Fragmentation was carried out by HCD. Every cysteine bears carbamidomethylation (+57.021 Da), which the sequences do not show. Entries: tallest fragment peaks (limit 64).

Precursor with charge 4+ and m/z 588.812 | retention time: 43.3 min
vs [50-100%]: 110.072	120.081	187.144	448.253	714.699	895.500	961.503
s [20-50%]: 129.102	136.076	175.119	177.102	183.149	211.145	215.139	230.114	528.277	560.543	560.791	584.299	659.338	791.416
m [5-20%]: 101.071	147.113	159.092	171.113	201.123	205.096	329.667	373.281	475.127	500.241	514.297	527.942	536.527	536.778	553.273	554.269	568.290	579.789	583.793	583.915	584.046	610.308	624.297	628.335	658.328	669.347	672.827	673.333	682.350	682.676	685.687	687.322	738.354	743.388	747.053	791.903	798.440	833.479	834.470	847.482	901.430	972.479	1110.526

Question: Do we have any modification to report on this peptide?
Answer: No, none to report.

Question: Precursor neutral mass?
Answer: 2351.219 Da = 4 × (m/z − 1.00728).

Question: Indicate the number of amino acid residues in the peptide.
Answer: It contains 22 residues.

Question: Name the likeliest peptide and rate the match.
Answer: {"IPPTAGPHPFASFHPGLNPLER": "secure"}

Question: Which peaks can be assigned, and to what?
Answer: immonium H = 110.072, immonium F = 120.081, int. GL = 171.113, y1 = 175.119, a2 = 183.149, b2 = 211.145, int. TAG = 230.114, y8++ = 448.253, y4 = 514.297, y14+++ = 527.942, y14+++ iso1 = 528.277, y21++++ = 560.543, y21++++ iso1 = 560.791, parent-H2O++++ = 584.299, y5 = 628.335, y12++ = 669.347, y19+++ = 682.350, int. PFASFH = 687.322, y20+++ = 714.699, y21+++ = 747.053, y14++ = 791.416, y7 = 798.440, y8 = 895.500